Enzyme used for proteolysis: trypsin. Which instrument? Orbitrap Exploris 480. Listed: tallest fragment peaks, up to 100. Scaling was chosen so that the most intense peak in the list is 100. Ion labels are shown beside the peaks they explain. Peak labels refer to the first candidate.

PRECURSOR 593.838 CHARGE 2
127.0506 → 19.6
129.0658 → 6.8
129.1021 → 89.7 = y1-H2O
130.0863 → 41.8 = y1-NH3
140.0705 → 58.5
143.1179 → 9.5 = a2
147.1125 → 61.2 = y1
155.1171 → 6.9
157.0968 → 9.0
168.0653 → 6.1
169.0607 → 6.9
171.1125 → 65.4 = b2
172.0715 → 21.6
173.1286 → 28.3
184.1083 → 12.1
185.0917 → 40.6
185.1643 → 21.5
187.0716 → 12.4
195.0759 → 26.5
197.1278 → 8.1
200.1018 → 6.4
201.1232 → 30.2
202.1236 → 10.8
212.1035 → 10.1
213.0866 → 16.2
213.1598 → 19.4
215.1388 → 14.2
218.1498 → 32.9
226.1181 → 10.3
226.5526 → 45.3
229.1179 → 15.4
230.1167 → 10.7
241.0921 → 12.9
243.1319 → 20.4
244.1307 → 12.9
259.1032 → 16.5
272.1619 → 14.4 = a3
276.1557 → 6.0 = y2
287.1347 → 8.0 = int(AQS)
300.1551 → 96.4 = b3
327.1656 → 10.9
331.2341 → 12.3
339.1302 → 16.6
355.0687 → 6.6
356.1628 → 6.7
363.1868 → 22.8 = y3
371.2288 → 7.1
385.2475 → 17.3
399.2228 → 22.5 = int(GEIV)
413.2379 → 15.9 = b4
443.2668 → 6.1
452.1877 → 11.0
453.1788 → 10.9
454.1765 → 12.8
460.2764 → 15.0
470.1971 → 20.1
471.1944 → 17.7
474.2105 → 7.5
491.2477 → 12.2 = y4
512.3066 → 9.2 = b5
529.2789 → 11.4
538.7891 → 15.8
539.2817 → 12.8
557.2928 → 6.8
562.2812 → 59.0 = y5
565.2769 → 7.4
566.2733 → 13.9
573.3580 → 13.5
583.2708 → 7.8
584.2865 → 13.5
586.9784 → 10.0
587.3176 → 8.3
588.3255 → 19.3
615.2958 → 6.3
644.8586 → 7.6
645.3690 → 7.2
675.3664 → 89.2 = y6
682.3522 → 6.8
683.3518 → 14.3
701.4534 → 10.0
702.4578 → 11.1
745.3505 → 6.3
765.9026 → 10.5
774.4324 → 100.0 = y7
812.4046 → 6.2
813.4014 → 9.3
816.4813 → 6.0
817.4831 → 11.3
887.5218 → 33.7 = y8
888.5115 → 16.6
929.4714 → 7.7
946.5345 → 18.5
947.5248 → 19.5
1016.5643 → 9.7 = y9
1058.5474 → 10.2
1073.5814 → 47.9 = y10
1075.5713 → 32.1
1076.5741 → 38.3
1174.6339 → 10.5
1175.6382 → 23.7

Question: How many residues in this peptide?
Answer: 11 residues long.

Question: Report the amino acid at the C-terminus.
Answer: Lysine (K)

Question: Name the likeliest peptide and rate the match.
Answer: IGEIVIAQSEK
Confidence in the match: 0.99

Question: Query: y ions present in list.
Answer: y1, y2, y3, y4, y5, y6, y7, y8, y9 and y10.

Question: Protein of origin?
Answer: Formate--tetrahydrofolate ligase (fhs, H9UD42), residues 221 to 231.

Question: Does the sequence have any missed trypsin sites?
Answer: No missed sites.